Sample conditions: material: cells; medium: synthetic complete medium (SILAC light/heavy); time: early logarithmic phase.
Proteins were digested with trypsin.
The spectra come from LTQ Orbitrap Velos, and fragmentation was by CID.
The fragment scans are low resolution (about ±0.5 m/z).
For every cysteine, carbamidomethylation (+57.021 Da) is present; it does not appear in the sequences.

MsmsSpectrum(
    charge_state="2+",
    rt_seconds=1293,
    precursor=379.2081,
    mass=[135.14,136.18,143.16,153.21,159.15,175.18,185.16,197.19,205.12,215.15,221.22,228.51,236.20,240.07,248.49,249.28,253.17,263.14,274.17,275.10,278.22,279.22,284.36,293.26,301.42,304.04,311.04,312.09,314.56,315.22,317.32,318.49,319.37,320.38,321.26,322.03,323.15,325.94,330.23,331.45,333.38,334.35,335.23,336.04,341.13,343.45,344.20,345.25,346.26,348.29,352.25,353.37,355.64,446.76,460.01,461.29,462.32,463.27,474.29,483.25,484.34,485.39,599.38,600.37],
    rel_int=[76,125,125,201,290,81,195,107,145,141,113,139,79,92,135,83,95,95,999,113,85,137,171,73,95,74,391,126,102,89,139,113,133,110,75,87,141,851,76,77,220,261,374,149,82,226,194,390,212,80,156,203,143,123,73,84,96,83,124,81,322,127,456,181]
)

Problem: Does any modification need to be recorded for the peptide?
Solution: Modified: yes (a heavy SILAC label on R7).

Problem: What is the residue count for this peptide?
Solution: Its length is 7 residues.

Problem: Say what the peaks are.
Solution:
* 274.17 = b3
* 599.38 = y5
* 484.34 = y4
* 159.15 = b2
* 185.16 = y1
* 600.37 = y5 isotope
* 284.36 = y2
* 485.39 = y4 isotope
* 474.29 = b5

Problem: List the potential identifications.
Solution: TGDLSVR(+10.01)
Confidence: probable

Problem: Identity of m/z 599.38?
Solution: At m/z 599.38 the ion is y5, which denotes the last 5 residues (DLSVR), charge 1+.

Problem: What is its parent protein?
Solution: V-type proton ATPase subunit C (VMA5, P31412), residues 167 to 173.

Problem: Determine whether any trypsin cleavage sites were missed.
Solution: The peptide contains none.

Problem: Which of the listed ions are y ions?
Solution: y1, y2, y4 and y5.